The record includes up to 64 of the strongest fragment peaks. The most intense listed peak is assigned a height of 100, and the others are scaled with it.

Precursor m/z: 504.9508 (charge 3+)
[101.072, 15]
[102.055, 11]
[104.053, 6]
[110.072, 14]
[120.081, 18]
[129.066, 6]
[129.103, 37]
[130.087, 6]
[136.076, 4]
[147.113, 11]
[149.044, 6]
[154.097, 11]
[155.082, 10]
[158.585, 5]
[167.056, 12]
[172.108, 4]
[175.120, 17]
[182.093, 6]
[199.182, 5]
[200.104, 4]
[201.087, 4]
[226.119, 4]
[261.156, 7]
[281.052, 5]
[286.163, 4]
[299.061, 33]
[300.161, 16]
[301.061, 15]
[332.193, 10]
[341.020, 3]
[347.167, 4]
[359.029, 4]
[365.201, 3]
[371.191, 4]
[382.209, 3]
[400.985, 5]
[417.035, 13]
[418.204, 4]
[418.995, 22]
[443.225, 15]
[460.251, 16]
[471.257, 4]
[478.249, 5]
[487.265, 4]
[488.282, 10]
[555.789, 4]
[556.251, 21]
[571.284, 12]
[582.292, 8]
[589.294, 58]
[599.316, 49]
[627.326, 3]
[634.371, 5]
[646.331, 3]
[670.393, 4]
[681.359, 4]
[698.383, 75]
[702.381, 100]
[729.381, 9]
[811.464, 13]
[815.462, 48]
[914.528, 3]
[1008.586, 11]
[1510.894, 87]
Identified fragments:
y1 +K	147.113
y2 +N	261.156
y3 +A	332.193
y4 +Q	460.251
y5 +E	589.294
y6 +I	702.381
y7 +I	815.462
y8 +V	914.528
b5	471.257
b6 +Q	599.316
b6++	300.161
b7 +V	698.383
b8 +I	811.464
y1-H2O	129.103
y1-NH3	130.087
y4-NH3	443.225
y5-H2O	571.284
b4-H2O	382.209
b6-NH3	582.292
b7-NH3	681.359
int AQ-CO	172.108
int AQ	200.104
int AE	201.087
int IEQ	371.191
immonium Q	101.072
immonium E	102.055
What it could be:
- AKAEAQVIIEQANK, almost certain
Formula: C65H113N19O22
Precursor error: -0.1 ppm
Matched intensity: 57%
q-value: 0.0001
Protein match: ATP synthase subunit b (atpF, P0ABA2)
Measured neutral mass: 1511.831 Da
Order not fixed by the main ion series: A1-A5

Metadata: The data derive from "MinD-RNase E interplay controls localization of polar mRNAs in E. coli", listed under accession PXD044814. The biological source of the sample is Escherichia coli. Conditions of this sample: strain: chi1488 (minicell-producing); material: minicells (cell poles); extract: anti-GFP pull-down of MS2-GFP-bound RNA, on-bead tryptic digest. Protease: trypsin. Acquisition instrument: Q Exactive Plus. Peaks come from MaxQuant's processed lists, in which most multiply charged fragments are given as 1+.